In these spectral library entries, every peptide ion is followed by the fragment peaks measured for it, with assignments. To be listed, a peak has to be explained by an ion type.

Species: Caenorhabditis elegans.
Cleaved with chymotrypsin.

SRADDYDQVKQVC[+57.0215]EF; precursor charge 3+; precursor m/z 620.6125
(166.0866) 62 (y1)
(227.1146) 7 (b2-NH3)
(228.1712) 5 (internal VK)
(244.0931) 5 (internal DQ)
(244.1411) 4 (b2)
(262.0864) 10 (internal C[+57.0215]E-CO)
(277.1189) 39 (y2-H2O)
(290.0814) 22 (internal C[+57.0215]E)
(356.2301) 11 (internal QVK)
(388.1660) 4 (internal QVC[+57.0215])
(430.2056) 14 (b4)
(437.1508) 5 (y3-H2O)
(476.1938) 4 (b8(2+))
(516.2616) 7 (internal KQVC[+57.0215])
(545.2332) 69 (b5)
(680.3019) 11 (a6)
(708.2960) 26 (b6)
(810.3832) 10 (y6)
(823.3239) 100 (b7)
(923.3881) 7 (a8)
(951.3824) 80 (b8)
(1022.4565) 51 (a9)
(1032.4406) 6 (b9-H2O)
(1050.4504) 70 (b9)
(1178.5447) 27 (b10)
(1288.5946) 30 (b11-H2O)
(1306.6058) 39 (b11)
(1387.6608) 4 (b12-H2O)
(1405.6748) 16 (b12)
Est. probability: 99%